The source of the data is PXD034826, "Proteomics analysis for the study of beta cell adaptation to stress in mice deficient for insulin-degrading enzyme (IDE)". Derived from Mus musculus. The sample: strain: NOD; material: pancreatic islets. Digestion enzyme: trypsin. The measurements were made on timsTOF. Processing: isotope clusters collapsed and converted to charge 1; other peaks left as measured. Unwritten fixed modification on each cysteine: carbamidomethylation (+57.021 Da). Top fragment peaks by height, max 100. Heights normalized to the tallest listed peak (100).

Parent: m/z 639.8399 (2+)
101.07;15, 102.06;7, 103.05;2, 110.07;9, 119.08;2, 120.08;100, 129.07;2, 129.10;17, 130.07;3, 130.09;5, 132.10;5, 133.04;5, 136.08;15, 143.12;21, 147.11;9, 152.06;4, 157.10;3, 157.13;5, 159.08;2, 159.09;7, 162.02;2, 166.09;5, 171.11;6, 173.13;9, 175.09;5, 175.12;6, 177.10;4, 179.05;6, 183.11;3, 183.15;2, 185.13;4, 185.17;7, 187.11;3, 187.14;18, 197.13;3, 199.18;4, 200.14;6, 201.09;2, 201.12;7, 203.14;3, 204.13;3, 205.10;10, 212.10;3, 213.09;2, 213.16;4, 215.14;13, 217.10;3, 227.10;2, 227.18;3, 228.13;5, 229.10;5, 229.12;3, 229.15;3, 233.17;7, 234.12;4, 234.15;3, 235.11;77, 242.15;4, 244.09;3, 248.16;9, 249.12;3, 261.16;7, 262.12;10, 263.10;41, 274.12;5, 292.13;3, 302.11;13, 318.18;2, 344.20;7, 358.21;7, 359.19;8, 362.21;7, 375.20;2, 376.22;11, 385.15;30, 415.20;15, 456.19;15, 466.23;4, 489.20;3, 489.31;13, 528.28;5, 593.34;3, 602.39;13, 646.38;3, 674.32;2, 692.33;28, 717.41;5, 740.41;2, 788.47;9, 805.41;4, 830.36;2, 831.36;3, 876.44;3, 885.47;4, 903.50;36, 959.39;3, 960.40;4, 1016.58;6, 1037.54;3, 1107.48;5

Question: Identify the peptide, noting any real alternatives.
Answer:
  DFIN(+0.98)WLIQTK | 99%

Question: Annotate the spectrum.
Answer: 101.07: immonium Q, 120.08: immonium F, 129.10: y1-H2O, 130.09: y1-NH3, 147.11: y1, 159.09: immonium W, 199.18: internal LI-CO, 201.12: internal IN(+0.98)-CO, 227.18: internal LI, 229.12: internal IN(+0.98), 233.17: internal FI-CO, 235.11: a2, 242.15: internal IQ, 248.16: y2, 261.16: internal FI, 263.10: b2, 274.12: internal N(+0.98)W-CO, 302.11: internal N(+0.98)W, 358.21: y3-H2O, 359.19: y3-NH3, 376.22: y3, 415.20: internal IN(+0.98)W, 489.31: y4, 528.28: internal IN(+0.98)WL, 602.39: y5, 788.47: y6, 903.50: y7, 1016.58: y8

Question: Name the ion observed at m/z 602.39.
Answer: Ion y5 is the peak at m/z 602.39: the last 5 residues (LIQTK), charge 1+.

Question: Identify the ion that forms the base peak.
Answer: Identity of m/z 120.08: immonium F - the immonium ion of phenylalanine.

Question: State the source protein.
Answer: Pro-glucagon (Gcg, P55095), residues 166 to 175.

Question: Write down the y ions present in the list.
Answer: y1, y2, y3, y4, y5, y6, y7 and y8.